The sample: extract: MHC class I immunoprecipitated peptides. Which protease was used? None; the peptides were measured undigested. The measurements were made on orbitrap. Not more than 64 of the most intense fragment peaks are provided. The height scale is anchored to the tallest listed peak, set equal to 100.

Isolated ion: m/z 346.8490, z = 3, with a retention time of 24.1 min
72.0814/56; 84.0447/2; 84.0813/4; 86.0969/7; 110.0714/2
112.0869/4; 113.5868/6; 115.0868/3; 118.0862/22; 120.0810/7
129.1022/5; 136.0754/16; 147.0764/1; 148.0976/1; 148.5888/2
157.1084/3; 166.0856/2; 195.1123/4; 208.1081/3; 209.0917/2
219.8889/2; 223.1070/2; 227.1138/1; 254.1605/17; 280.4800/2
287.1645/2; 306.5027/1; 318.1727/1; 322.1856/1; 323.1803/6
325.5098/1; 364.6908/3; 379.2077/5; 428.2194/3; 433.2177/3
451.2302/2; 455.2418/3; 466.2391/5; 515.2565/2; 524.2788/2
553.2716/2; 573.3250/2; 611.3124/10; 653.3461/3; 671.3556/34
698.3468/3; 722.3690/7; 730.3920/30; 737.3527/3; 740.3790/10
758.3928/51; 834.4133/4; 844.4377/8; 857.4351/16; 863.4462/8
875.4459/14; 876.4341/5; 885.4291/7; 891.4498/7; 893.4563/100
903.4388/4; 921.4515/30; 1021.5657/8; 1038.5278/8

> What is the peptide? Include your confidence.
{"RPSSSRSYV": "99%"}

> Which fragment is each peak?
72.08 (V immonium), 112.09 (R-NH3 immonium), 118.09 (y1), 136.08 (Y immonium), 254.16 (b2), 323.18 (b3-H2O), 428.22 (b4), 515.26 (b5), 524.28 (y4), 611.31 (y5), 653.35 (b6-H2O), 671.36 (b6), 698.35 (y6), 730.39 (a7), 740.38 (b7-H2O), 758.39 (b7), 893.46 (a8), 903.44 (b8-H2O), 921.45 (b8), 1038.53 (precursor)

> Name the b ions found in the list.
b2, b4, b5, b6, b7 and b8.

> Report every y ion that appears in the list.
y1, y4, y5 and y6.

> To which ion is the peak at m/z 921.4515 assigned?
At m/z 921.4515 the ion is b8, which denotes the first 8 residues (RPSSSRSY), charge 1+.

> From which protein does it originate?
Vimentin (VIM, P08670), residues 23 to 31.